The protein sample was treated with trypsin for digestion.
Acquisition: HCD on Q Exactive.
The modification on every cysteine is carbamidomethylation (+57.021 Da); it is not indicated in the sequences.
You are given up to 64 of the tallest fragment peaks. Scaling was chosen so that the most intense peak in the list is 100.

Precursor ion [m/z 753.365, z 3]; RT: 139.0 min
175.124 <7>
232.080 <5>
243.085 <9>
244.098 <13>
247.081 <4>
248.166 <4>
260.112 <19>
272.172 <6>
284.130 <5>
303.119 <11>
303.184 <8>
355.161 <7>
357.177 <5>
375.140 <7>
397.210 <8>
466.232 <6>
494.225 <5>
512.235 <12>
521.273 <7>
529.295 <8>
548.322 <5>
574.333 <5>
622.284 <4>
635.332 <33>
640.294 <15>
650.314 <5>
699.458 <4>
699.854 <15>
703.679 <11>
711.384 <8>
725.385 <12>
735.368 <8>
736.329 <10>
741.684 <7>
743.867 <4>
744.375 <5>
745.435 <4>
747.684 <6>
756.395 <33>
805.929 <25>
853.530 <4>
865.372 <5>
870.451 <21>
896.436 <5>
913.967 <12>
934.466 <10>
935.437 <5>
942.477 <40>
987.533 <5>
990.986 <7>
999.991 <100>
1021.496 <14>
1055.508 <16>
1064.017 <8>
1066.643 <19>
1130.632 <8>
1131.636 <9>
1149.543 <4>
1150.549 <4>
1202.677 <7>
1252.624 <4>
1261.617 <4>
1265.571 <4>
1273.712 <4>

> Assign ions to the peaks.
529.30 is y8++, 635.33 is y10++ +PD, 699.85 is y11++ +E, 756.40 is y12++ +L, 805.93 is y13++ +V, 870.45 is y14++ +E, 913.97 is y15++ +S, 942.48 is y16++ +G, 999.99 is y17++ +D, 1064.02 is y18++ +Q, 1252.62 is y10-NH3+, 990.99 is y17-H2O++, 1055.51 is y18-NH3++, 747.68 is prec-NH3+++

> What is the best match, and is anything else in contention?
#1 MQDGSEVLEPDENRLLEQR (confidence 0.99)

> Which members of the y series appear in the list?
y8, y10, y11, y12, y13, y14, y15, y16, y17 and y18.

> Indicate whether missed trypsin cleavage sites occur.
Yes; the enzyme missed 1, after R14.

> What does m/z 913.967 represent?
m/z 913.967 is identified as y15++, representing the last 15 residues (SEVLEPDENRLLEQR), charge 2+.